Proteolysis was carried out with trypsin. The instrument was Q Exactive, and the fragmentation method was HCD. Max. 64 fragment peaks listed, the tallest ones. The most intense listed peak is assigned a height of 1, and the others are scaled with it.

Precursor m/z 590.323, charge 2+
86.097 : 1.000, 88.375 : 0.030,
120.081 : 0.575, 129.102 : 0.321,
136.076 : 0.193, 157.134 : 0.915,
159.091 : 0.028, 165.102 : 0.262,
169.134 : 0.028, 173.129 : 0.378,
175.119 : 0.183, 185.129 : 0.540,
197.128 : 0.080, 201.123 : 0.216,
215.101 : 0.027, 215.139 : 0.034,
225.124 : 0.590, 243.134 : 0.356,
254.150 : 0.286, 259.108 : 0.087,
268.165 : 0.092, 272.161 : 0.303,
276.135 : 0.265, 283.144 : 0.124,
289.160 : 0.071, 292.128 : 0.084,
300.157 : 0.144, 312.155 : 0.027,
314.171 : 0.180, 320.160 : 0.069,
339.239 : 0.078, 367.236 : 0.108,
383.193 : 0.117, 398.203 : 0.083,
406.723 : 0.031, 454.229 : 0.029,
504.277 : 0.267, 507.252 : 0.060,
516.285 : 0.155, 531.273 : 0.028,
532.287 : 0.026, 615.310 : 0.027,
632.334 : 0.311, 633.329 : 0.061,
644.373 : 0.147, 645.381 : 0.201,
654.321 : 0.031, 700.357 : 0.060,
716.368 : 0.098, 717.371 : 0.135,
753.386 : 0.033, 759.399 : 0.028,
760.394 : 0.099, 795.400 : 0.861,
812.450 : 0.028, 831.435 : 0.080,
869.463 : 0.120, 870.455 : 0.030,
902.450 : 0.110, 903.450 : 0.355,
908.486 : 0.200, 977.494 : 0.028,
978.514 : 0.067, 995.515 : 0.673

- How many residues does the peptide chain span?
  It contains 10 residues.

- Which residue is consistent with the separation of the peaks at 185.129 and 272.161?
  The spacing of 87.032 matches serine (S), whose residue mass is 87.032.

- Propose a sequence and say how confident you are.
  {"ALSIYQSLER": "confident, 99%"}

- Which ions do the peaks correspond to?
  imm L/I = 86.097; imm Y = 136.076; a2 = 157.134; int(LS-CO) = 173.129; y1 = 175.119; b2 = 185.129; int(LS) = 201.123; int(LE-CO) = 215.139; int(LE-H2O) = 225.124; int(LE) = 243.134; b3-H2O = 254.150; b3 = 272.161; int(YQ) = 292.128; b4-H2O = 367.236; y6++ = 398.203; y4 = 504.277; y5-NH3 = 615.310; y5 = 632.334; y6 = 795.400; y7 = 908.486; y8 = 995.515

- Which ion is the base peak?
  m/z 86.097 is labelled imm L/I, which refers to the immonium ion of leucine or isoleucine.

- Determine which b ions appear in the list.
  b2 and b3.